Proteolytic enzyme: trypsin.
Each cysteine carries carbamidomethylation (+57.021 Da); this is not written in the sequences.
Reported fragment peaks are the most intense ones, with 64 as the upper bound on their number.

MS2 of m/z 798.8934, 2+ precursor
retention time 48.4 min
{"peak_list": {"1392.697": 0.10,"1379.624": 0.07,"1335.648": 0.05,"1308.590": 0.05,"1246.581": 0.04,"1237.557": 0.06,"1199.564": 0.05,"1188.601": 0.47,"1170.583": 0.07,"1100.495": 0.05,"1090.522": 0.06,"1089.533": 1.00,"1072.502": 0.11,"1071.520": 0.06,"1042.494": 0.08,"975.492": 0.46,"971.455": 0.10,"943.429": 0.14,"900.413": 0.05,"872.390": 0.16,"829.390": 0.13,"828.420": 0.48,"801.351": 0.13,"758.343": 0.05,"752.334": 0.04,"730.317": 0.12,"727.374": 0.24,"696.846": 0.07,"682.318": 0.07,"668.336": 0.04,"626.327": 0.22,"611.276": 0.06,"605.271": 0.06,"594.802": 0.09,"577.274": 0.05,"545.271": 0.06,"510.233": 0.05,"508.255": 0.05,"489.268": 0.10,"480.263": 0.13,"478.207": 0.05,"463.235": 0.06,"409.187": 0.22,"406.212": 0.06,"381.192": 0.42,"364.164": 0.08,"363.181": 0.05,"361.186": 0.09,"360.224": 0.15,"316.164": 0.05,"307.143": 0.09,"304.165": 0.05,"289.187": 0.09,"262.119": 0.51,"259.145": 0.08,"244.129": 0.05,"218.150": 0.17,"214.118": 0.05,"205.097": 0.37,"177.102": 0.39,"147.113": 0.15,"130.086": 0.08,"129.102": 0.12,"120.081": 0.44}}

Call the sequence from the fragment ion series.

The precursor's neutral mass is 1595.772 Da, given m/z 798.8934 and charge 2+.

y series (read from the C-terminus; start 19.018, water plus a proton):
y1 147.113: +128.095 = K
y2 218.150: +71.037 = A
y3 289.187: +71.037 = A
y4 360.224: +71.037 = A
y5 489.268: +129.044 = E
y6 626.327: +137.059 = H
y7 727.374: +101.047 = T
y8 828.420: +101.046 = T
y9 975.492: +147.072 = F
y10 1089.533: +114.041 = N
y11 1188.601: +99.068 = V
y13 1392.697: +204.096 = a gap (could be F + G, in either order)
Intact peptide (MH+) less the final y ion: 204.08 = a gap (could be F + G, in either order)

b ions: N-terminus first, starting mass one proton (1.007):
b2 205.097: +204.090 = a gap (could be F + G, in either order)
b3 262.119: +57.022 = G
b4 409.187: +147.068 = F
b5 508.255: +99.068 = V
b ion 971.455: +463.200 = a gap (residues unknown)
b ion 1237.557: +266.102 = a gap (could be E + H, in either order)
b ion 1308.590: +71.033 = A
b ion 1379.624: +71.034 = A
From the final b ion to the whole peptide (MH+ minus water): 199.14 = a gap (could be A + K, in either order)

Result: [204.090]GFVNFTTHEAAAK, incomplete where a mass is shown.

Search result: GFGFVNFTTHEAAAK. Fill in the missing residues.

Gap 204.090 -> GF (204.090)
The peptide's calculated mass is 1595.773 Da.

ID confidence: high
Fragment ions:
120.081	immonium F
129.102	y1-H2O
130.086	y1-NH3
147.113	y1
177.102	a2
205.097	b2
214.118	internal-VN
218.150	y2
262.119	b3
289.187	y3
304.165	internal-GFV
360.224	y4
361.186	internal-FVN
381.192	a4
409.187	b4
480.263	a5
489.268	y5
508.255	b5
545.271	y10²⁺
594.802	y11²⁺
605.271	b6-NH3
626.327	y6
668.336	y12²⁺
696.846	y13²⁺
727.374	y7
752.334	b7-NH3
828.420	y8
971.455	b9
975.492	y9
1071.520	y10-H2O
1072.502	y10-NH3
1089.533	y10
1090.522	b10-H2O
1170.583	y11-H2O
1188.601	y11
1237.557	b11
1308.590	b12
1379.624	b13
1392.697	y13